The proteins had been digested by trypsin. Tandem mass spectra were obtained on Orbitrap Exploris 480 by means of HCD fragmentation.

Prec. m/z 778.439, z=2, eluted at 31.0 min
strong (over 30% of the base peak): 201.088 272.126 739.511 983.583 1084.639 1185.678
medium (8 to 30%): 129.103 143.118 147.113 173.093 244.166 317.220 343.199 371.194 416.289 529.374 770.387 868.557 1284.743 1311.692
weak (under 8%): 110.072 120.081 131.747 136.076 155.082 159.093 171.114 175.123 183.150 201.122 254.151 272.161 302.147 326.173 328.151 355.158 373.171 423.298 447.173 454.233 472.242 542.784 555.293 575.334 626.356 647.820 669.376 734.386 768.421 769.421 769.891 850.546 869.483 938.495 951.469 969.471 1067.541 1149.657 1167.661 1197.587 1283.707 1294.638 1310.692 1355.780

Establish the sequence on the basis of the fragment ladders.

The precursor has m/z 778.439 and charge 2+, which gives a neutral mass of 1554.863 Da.

For the y series, read from the C-terminus and start from water plus a proton (19.018):
y1 147.113: +128.095 = K
y3 317.220: +170.107 = tentatively A + V, or G + L/I, order unknown
y4 416.289: +99.069 = V
y5 529.374: +113.085 = L/I
y7 739.511: +210.137 = tentatively L/I + P, order unknown
y8 868.557: +129.046 = E
y9 983.583: +115.026 = D
y10 1084.639: +101.056 = T
y11 1185.678: +101.039 = T
y12 1284.743: +99.065 = V
y13 1355.780: +71.037 = A
What remains between the final y ion and the whole peptide (MH+)? 200.09 = tentatively A + E, order unknown

We read the b series from the N-terminus, starting from a proton (1.007):
b2 201.088: +200.081 = tentatively A + E, or C + P, order unknown
b3 272.126: +71.038 = A
b4 371.194: +99.068 = V
b5 472.242: +101.048 = T

Result: [200.081 Da]AVTTDE[210.137 Da]LV[170.107 Da]K, incomplete where a mass is shown. Leu and Ile weigh the same, so both are written L.

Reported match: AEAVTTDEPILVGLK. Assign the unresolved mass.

The gap of 200.081 is AE, calculated 200.080.
The gap of 210.137 is PI, calculated 210.137.
The gap of 170.107 is GL, calculated 170.106.
Whole peptide: calculated 1554.850 Da, measured 1554.863.

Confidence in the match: 99%
Interpreted peaks: 147.113 y1 +K, 317.220 y3 +GL, 416.289 y4 +V, 529.374 y5 +L, 739.511 y7 +PI, 868.557 y8 +E, 983.583 y9 +D, 1084.639 y10 +T, 1185.678 y11 +T, 1284.743 y12 +V, 1355.780 y13 +A, 201.088 b2 +AE, 272.126 b3 +A, 371.194 b4 +V, 472.242 b5 +T, 129.103 y1-H2O, 850.546 y8-H2O, 1167.661 y11-H2O, 454.233 b5-H2O, 173.093 a2, 343.199 a4, 143.118 AV-CO internal, 171.114 AV internal, 201.122 VT internal, 254.151 AVT-H2O internal, 272.161 AVT internal, 423.298 PILV internal, 447.173 TTDE internal